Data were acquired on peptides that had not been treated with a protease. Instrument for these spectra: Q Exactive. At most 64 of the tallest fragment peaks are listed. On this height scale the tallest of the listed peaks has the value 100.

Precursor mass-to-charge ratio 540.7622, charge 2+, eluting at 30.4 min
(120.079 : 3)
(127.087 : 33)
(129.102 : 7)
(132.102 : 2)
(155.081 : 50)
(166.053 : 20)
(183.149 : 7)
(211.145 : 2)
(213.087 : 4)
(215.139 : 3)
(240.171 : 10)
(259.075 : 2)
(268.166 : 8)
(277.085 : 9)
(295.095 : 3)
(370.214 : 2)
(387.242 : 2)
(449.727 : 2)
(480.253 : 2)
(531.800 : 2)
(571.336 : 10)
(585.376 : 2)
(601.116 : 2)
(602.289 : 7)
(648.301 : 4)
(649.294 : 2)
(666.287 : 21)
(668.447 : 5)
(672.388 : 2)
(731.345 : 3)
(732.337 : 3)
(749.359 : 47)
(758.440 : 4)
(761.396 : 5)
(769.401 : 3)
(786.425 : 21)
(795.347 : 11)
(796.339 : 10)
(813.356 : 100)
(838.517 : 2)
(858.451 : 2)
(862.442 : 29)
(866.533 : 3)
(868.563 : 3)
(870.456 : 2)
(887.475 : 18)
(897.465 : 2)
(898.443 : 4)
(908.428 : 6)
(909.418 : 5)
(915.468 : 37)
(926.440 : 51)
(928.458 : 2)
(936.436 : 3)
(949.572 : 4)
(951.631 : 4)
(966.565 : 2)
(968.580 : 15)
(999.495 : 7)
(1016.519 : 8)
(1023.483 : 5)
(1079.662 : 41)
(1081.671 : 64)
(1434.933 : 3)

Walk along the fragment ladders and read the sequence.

Precursor record: m/z 540.7622 | charge 2+ | neutral mass 1079.510 Da.

Reading the y ions from the C-terminus, with water plus a proton (19.018) as the start:
y1 166.053: +147.035 = M(+15.99)
y2 295.095: +129.042 = E
y ion 666.287: +371.192 = a gap, left open
y ion 813.356: +147.069 = F
y ion 926.440: +113.084 = L/I
y ion 1023.483: +97.043 = P
Step from the final y ion to the whole peptide (MH+): 57.03 = G

Reading from the N-terminal end, the b series starts at a proton (1.007):
b2 155.081: +154.074 = a gap, perhaps G + P
b3 268.166: +113.085 = L/I
b5 571.336: +303.170 = a gap, perhaps F + R
b6 672.388: +101.052 = T
b7 786.425: +114.037 = N
b8 915.468: +129.043 = E
Subtracting water and the last b ion from MH+: 147.04 = M(+15.99)

Joining the ladders at b 571.336 and y 666.287: 156.10 = R

The sequence assigned to this spectrum is GPIFRTNEM[Oxidation], and its computed mass is 1079.507 Da. The masses do not tell L from I, so that choice is not read from the ladders.

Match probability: 99%
Peak assignments:
| m/z | ion |
|---|---|
| 120.08 | immonium F |
| 127.09 | a2 |
| 155.08 | b2 |
| 166.05 | y1 |
| 183.15 | PI-CO internal |
| 211.15 | PI internal |
| 240.17 | a3 |
| 268.17 | b3 |
| 277.09 | y2-H2O |
| 295.10 | y2 |
| 449.73 | b8-NH3(2+) |
| 571.34 | b5 |
| 602.29 | y5-CH4SO |
| 666.29 | y5 |
| 672.39 | b6 |
| 749.36 | y6-CH4SO |
| 769.40 | b7-NH3 |
| 786.43 | b7 |
| 795.35 | y6-H2O |
| 813.36 | y6 |
| 862.44 | y7-CH4SO |
| 887.48 | a8 |
| 897.47 | b8-H2O |
| 898.44 | b8-NH3 |
| 908.43 | y7-H2O |
| 909.42 | y7-NH3 |
| 915.47 | b8 |
| 926.44 | y7 |
| 1023.48 | y8 |